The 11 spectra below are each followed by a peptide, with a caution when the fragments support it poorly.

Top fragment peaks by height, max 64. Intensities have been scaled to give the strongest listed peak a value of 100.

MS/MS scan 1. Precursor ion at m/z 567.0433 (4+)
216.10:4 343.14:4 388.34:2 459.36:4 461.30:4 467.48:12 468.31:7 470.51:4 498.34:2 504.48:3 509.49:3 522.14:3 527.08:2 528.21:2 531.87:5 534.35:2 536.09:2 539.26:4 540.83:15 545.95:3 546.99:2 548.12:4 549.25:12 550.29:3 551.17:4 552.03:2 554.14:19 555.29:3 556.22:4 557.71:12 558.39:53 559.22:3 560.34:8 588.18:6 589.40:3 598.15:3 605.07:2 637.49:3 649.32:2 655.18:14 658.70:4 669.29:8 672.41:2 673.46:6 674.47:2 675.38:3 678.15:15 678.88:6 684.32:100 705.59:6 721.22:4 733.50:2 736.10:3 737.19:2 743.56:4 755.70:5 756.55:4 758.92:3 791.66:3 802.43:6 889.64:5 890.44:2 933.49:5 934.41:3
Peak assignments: 216.10 [b2], 655.18 [y11++ or y18+++], 684.32 [b7], 889.64 [y16++]
Possible sequences: {"SQSGKPVATTIQTATEFFSHK": "fairly confident"}
Intensity explained: 27%
Bond coverage: 3 of 20
Order taken from the database: S1-Q2, S3-K5, P6-V7, A8-K21

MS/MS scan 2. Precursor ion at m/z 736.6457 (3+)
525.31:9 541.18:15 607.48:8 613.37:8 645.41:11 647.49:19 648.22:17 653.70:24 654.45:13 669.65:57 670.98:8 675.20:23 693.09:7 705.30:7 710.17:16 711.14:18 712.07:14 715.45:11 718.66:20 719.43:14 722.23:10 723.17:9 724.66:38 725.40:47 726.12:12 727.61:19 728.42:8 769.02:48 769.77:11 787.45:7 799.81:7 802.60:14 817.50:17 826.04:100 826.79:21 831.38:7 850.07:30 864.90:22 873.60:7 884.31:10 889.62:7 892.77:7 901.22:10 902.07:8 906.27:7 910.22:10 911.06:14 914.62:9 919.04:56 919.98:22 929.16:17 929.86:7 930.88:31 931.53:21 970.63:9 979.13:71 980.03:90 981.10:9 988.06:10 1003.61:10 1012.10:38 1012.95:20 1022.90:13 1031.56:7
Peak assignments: 525.31 [y8++], 541.18 [b4-NH3], 653.70 [y10++], 769.02 [y12++], 787.45 [b6], 826.04 [y13++], 884.31 [b7-H2O], 919.04 [y14++], 979.13 [b15-H2O++], 988.06 [b15++], 1012.10 [y15++]
Possible sequences: {"QGWWNDDQENEWKEESK": "confident"}
Intensity explained: 31%
Bond coverage: 8 of 16
Order taken from the database: Q1-G2, Q8-E9, N10-E15, S16-K17

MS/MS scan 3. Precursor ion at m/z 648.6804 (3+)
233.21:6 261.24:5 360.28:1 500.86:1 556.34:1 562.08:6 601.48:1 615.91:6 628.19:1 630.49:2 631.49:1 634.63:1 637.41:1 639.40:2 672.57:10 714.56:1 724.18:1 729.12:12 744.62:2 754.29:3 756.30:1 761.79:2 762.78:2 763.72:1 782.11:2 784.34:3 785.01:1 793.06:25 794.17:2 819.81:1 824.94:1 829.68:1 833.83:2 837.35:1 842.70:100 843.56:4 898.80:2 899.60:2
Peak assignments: 233.21 [a2], 562.08 [y15+++], 615.91 [y11++], 672.57 [y12++], 729.12 [y13++], 793.06 [y14++], 842.70 [y15++ or b15++]
Possible sequences: {"FIVQLLTEVVDHSAMNK": "confident"}
Intensity explained: 75%
Bond coverage: 5 of 16
Order taken from the database: F1-I2, T7-K17

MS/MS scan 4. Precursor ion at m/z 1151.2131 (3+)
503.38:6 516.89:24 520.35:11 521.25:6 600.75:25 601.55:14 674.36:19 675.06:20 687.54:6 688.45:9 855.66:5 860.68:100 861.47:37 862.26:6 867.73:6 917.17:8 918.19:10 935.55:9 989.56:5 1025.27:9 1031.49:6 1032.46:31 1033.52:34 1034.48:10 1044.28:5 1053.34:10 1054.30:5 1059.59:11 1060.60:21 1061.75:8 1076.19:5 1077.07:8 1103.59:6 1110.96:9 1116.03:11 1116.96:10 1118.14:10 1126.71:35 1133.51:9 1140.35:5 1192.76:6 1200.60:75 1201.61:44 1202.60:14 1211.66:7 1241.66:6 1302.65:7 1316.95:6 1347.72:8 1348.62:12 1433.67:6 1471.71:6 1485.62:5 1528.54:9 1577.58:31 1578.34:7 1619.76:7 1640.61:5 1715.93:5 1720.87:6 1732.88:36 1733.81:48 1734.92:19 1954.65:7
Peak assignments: 503.38 [y4], 516.89 [y9++], 600.75 [y11++], 674.36 [y12++], 860.68 [y16++], 917.17 [y17++], 935.55 [y8], 1025.27 [y19++], 1032.46 [y9], 1053.34 [b21++], 1103.59 [y10], 1126.71 [b22++], 1200.60 [y11], 1201.61 [y11 isotope], 1302.65 [b13], 1347.72 [y12], 1528.54 [y29++], 1619.76 [b16], 1732.88 [b17], 1733.81 [b17 isotope]
Possible sequences: {"NNAPPPETGFGGYTSEIPFGAFPAPGPYDSQLR": "fairly confident"}
Intensity explained: 53%
Bond coverage: 11 of 32
Order taken from the database: N1-P4, P5-Y13, S15-E16, P18-A21, G26-D29, S30-R33

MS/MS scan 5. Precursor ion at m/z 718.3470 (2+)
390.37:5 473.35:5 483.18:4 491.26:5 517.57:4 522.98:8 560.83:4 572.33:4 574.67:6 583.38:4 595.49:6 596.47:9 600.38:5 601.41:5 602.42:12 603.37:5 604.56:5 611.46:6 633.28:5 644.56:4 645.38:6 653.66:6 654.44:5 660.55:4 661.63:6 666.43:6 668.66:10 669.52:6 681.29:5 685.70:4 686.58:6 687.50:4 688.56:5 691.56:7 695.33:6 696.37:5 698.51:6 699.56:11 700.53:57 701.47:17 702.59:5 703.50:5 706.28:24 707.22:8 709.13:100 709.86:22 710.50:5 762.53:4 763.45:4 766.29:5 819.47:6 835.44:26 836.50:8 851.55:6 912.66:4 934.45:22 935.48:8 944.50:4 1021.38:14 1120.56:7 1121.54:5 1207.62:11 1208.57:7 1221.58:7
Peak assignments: 390.37 [y3], 602.42 [y11-H2O++], 633.28 [y5], 698.51 [b7-H2O], 709.13 [parent-H2O++], 819.47 [y7], 934.45 [y8], 935.48 [y8 isotope], 1021.38 [y9], 1221.58 [y11]
Possible sequences: {"ITSLSDVSNEDQK": "confident"}
Intensity explained: 30%
Bond coverage: 6 of 12
Order taken from the database: I1-T2, S3-L4, V7-S8, N9-E10, D11-K13

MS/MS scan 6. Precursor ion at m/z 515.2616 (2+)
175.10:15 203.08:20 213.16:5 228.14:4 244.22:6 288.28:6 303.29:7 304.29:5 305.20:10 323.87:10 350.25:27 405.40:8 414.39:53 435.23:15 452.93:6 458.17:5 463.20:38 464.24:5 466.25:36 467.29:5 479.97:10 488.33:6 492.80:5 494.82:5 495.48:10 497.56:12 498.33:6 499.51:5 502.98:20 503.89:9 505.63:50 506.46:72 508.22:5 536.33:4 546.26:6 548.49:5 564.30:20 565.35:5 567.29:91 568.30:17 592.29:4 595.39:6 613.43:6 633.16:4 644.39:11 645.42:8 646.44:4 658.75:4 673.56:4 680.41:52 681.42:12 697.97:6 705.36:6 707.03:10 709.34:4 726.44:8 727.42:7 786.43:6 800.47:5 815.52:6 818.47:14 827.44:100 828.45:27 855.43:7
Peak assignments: 175.10 [y1 or a2], 203.08 [b2], 303.29 [y2], 350.25 [b3], 405.40 [y6-H2O++], 414.39 [y6++], 435.23 [a4], 463.20 [b4], 464.24 [b4 isotope], 466.25 [y3], 467.29 [y3 isotope], 479.97 [y7++], 506.46 [parent-H2O++], 536.33 [a5], 546.26 [b5-H2O], 564.30 [b5], 565.35 [b5 isotope], 567.29 [y4], 568.30 [y4 isotope], 680.41 [y5], 681.42 [y5 isotope], 709.34 [b6-H2O], 827.44 [y6], 828.45 [y6 isotope], 855.43 [b7]
Possible sequences: {"AMFITYQR": "confident"}
Intensity explained: 68%
Bond coverage: 7 of 7
Order taken from the database: none

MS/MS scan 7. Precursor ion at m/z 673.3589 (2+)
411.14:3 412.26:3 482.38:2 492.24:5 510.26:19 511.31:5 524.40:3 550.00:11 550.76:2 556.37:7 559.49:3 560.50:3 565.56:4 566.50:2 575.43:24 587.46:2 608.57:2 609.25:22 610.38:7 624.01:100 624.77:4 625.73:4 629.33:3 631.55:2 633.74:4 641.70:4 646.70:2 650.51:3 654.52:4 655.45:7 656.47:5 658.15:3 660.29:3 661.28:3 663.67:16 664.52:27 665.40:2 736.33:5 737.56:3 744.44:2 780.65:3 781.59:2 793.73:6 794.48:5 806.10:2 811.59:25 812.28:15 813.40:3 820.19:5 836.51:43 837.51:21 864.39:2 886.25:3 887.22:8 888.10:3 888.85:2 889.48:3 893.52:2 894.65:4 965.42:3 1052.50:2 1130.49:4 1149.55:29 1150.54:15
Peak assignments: 492.24 [b5-H2O], 510.26 [b5], 511.31 [b5 isotope], 575.43 [y10++], 610.38 [y5], 624.01 [y11++], 664.52 [parent-H2O++], 736.33 [b7], 836.51 [y7], 837.51 [y7 isotope], 965.42 [y8], 1052.50 [y9], 1149.55 [y10], 1150.54 [y10 isotope]
Possible sequences: {"VPPSEPEPQLPR": "confident"}
Intensity explained: 56%
Bond coverage: 6 of 11
Order taken from the database: P6-E7, P8-R12

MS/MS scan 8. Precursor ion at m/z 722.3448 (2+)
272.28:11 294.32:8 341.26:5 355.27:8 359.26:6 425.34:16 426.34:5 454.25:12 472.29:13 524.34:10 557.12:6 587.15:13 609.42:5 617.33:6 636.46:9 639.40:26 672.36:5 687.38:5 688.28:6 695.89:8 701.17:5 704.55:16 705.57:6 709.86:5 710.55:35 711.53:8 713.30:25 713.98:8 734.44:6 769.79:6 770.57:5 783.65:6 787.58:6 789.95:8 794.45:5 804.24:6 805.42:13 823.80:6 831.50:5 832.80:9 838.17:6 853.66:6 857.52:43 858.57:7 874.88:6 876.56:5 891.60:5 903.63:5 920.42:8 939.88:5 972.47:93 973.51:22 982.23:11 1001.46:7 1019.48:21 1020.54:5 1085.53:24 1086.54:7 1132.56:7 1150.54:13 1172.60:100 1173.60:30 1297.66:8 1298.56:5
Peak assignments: 272.28 [b3], 294.32 [y2], 341.26 [b4-H2O], 359.26 [b4], 425.34 [y3], 426.34 [y3 isotope], 454.25 [b5-H2O], 472.29 [b5], 524.34 [y4], 587.15 [y10++ or b6], 636.46 [y11++], 639.40 [y5], 710.55 [y6], 711.53 [y6 isotope], 713.30 [parent-H2O++], 734.44 [b7], 805.42 [b8], 857.52 [y7], 858.57 [y7 isotope], 920.42 [b9], 972.47 [y8], 973.51 [y8 isotope], 1001.46 [b10-H2O], 1019.48 [b10], 1020.54 [b10 isotope], 1085.53 [y9], 1086.54 [y9 isotope], 1132.56 [b11-H2O], 1150.54 [b11], 1172.60 [y10], 1173.60 [y10 isotope], 1297.66 [b12], 1298.56 [b12 isotope]
Possible sequences: {"DGVSLDFADVMFK": "confident"}
Intensity explained: 76%
Bond coverage: 11 of 12
Order taken from the database: D1-G2

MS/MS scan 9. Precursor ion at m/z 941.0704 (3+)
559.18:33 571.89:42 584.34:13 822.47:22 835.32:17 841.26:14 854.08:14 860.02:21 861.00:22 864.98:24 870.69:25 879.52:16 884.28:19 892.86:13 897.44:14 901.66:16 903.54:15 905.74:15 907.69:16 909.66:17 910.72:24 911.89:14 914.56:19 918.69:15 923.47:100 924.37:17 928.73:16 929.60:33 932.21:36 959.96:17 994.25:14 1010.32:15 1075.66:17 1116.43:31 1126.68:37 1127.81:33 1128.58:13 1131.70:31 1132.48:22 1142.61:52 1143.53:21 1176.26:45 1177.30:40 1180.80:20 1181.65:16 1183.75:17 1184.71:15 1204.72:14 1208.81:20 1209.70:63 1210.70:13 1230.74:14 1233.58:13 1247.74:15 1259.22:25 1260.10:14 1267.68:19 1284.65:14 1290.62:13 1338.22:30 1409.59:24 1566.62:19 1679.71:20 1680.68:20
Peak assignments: 559.18 [y4], 571.89 [y9++], 835.32 [b6], 929.60 [y15++], 994.25 [y16++], 1075.66 [b17++], 1131.70 [b18++], 1142.61 [y9], 1143.53 [y9 isotope], 1180.80 [b19++], 1338.22 [b21++], 1566.62 [b12], 1679.71 [b13], 1680.68 [b13 isotope]
Possible sequences: {"LYDQWEENDDEELPEDELPEWK": "tentative"}

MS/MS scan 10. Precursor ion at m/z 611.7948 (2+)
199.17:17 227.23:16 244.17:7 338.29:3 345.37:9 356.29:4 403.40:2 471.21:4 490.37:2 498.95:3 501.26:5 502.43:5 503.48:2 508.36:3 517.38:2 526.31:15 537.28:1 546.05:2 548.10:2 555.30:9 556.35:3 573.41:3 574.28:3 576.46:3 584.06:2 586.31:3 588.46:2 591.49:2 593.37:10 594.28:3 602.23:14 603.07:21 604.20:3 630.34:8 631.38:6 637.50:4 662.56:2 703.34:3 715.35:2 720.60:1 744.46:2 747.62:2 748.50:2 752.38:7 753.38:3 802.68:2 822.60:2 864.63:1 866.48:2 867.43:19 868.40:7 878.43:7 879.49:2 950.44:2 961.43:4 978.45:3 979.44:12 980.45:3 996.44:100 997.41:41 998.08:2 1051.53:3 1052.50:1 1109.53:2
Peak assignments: 199.17 [a2], 227.23 [b2], 244.17 [y2], 338.29 [b3-H2O], 345.37 [y3], 356.29 [b3], 471.21 [b4], 498.95 [y8++], 508.36 [y4], 555.30 [y9++], 586.31 [b5], 603.07 [parent-H2O++], 637.50 [y5], 715.35 [b6], 752.38 [y6], 753.38 [y6 isotope], 867.43 [y7], 868.40 [y7 isotope], 878.43 [b7], 879.49 [b7 isotope], 961.43 [b8-H2O], 978.45 [y8-H2O], 979.44 [b8], 980.45 [b8 isotope], 996.44 [y8], 997.41 [y8 isotope], 1109.53 [y9]
Possible sequences: {"LIEDDEYTPK": "confident"}
Intensity explained: 72%
Bond coverage: 8 of 9
Order taken from the database: P9-K10

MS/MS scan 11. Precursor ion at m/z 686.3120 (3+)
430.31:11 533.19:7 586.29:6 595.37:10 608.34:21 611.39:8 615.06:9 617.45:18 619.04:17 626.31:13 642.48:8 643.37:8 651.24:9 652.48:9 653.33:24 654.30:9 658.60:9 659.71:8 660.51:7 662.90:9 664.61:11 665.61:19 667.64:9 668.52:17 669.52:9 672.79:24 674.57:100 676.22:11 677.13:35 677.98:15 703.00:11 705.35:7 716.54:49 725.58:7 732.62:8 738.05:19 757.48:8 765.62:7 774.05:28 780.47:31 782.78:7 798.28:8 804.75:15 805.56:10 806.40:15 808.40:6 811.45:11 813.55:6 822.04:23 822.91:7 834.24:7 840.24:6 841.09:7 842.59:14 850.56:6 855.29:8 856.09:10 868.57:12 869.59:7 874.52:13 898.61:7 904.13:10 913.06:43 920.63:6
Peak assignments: 595.37 [b11++], 608.34 [b5], 626.31 [y12++], 652.48 [b13++], 653.33 [y5], 654.30 [y5 isotope], 677.13 [y13++], 703.00 [b14++], 705.35 [b6], 716.54 [y14-H2O++], 725.58 [y14++], 806.40 [b7], 811.45 [y7], 868.57 [y8], 869.59 [y8 isotope], 913.06 [y17-H2O++]
Possible sequences: {"ITDYDPTPANTGGTPYSMR": "fairly confident"}
Intensity explained: 31%
Bond coverage: 7 of 18
Order taken from the database: I1-D5, P8-T11, P15-R19

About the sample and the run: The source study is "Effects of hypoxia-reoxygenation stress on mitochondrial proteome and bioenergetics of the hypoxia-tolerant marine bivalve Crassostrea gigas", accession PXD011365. The sample derives from Magallana gigas. Protease used: trypsin. Expect fragment mass errors of up to 0.5 m/z.